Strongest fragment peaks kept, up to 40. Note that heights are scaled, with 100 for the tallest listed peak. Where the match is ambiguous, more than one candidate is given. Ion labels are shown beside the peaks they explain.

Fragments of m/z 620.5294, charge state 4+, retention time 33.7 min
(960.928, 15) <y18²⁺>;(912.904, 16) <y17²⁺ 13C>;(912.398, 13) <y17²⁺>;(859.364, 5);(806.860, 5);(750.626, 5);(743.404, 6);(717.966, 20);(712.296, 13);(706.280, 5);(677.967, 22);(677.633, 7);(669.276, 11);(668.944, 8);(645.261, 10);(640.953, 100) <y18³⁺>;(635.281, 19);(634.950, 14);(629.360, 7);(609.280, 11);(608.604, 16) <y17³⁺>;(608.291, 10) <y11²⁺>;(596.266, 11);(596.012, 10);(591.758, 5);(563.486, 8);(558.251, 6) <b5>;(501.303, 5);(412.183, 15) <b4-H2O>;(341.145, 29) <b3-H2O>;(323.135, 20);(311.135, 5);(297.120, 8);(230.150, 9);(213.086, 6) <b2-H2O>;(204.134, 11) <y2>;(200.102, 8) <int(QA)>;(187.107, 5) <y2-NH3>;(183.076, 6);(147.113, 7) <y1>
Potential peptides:
#1 ETQAQPPDGDHSPGNHEQSYVGK via the M+1 peak | 0.60
Observed mass: 2478.088 Da (M+1 peak)

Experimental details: The sample is from Homo sapiens. Proteins were digested with trypsin. Fragmentation type: HCD.